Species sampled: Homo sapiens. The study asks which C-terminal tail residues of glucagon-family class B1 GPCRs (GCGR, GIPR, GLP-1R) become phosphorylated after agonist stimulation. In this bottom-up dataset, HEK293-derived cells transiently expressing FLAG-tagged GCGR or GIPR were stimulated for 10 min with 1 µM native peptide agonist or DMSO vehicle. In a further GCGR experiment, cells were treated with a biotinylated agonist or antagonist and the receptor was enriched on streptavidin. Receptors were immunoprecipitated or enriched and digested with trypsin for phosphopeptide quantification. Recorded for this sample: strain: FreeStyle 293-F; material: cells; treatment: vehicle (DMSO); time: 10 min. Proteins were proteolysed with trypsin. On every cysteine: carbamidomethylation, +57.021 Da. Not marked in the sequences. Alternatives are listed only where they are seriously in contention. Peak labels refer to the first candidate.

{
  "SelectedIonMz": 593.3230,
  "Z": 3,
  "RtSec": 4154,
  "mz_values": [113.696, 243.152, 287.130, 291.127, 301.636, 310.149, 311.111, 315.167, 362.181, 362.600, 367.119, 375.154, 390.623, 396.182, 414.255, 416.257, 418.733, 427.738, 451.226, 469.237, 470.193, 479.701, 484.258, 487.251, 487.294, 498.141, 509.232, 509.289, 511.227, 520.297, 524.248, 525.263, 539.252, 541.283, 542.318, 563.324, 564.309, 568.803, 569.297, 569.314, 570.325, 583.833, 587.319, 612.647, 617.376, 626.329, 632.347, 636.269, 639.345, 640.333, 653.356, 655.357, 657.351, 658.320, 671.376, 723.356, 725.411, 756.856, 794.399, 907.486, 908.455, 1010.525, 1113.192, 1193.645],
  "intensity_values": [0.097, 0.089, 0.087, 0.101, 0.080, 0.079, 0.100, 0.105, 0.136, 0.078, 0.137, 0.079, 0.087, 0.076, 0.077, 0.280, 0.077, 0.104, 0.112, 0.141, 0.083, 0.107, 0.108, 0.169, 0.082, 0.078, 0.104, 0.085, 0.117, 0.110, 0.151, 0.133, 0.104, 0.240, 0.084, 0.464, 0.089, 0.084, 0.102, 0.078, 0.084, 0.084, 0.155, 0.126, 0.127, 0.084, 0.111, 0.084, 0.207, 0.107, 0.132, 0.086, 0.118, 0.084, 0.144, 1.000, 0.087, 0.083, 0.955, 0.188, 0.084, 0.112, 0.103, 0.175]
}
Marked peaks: y6 = 723.356, y7 = 794.399, y5 = 563.324, y4 = 416.257, b7-H2O = 639.345, y8 = 907.486, b5 = 487.251, precursor-H2O 3+ = 587.319, b5-H2O = 469.237, y6 2+ = 362.181, b7 = 657.351, b7-NH3 = 640.333, b3 = 315.167, b6-NH3 = 569.297, internal NTA = 287.130
Leading candidate: TVNTAVAITLACFGLAR (99%)
Calculated mass: 1776.9556 Da
Intensity explained: 46%
Bonds covered: 8 of 16
Measured neutral mass: 1776.947 Da
Order taken from the database: T1-N3, T4-A5, V6-A7, I8-T9, G14-R17